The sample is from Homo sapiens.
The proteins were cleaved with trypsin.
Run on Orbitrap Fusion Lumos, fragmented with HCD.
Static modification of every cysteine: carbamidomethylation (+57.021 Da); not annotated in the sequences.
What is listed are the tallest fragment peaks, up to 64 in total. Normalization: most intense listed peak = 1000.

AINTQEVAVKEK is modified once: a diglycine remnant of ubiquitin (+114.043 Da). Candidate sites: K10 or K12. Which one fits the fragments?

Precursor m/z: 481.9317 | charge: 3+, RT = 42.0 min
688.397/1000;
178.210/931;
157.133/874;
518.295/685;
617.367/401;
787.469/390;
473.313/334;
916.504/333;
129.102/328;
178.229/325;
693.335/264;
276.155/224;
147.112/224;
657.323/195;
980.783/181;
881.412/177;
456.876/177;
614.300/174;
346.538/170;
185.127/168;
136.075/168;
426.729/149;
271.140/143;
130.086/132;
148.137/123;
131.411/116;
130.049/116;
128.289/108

Site = K10; peptide = AINTQEVAVK(gg)EK. When tested against y1 at 147.112 and y2 at 276.155, the placement at K10 holds and the placement at K12 does not.

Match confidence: 99%
Peak assignments:
ion	m/z
y1	147.112
y2	276.155
y3	518.295
y4	617.367
y5	688.397
y6	787.469
y7	916.504
b2	185.127
b6	657.323
y1-H2O	129.102
y1-NH3	130.086
a2	157.133